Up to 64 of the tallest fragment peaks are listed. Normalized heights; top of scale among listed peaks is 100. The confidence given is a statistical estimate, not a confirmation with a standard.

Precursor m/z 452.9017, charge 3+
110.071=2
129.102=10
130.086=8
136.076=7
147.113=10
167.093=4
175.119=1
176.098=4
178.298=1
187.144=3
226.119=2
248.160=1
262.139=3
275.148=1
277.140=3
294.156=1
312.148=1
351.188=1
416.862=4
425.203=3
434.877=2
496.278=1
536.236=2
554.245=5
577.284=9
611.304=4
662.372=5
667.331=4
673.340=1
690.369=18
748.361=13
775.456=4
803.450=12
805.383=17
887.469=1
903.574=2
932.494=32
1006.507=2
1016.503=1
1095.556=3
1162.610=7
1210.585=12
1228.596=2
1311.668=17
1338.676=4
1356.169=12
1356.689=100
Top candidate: [+57.0215]-HRPELIEYDK
Confidence in the match: 0.60
Other candidates: H[+57.0215]RPELIEYDK (prob. 0.30)
Localization is not certain.
Protein match: Alpha-actinin-4 (ACTN4, O43707)
Residues: 205-214
Protein's organism: Homo sapiens
Neutral mass: 1355.683 Da
Labelled peaks for the leading candidate:
147.113 y1
262.139 y2
425.203 y3
554.245 y4
667.331 y5
1006.507 y8
1162.610 y9
351.188 b2
176.098 b2++
577.284 b4
690.369 b5
803.450 b6
932.494 b7
1095.556 b8
1210.585 b9
129.102 y1-H2O
130.086 y1-NH3
536.236 y4-H2O
673.340 b5-NH3
167.093 a1
662.372 a5
775.456 a6
1356.689 p
110.071 immonium H
136.076 immonium Y

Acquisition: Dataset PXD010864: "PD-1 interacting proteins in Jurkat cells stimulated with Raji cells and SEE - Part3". The biological source of the sample is Homo sapiens. Recorded for this sample: strain: Jurkat T cells with Raji B cells; material: cell lysate; extract: Strep-Tactin affinity purification of PD-1 complexes. The digest was prepared with trypsin. Source instrument: Orbitrap Fusion Lumos. Fragments with a clear isotope pattern were recalculated as singly charged ions.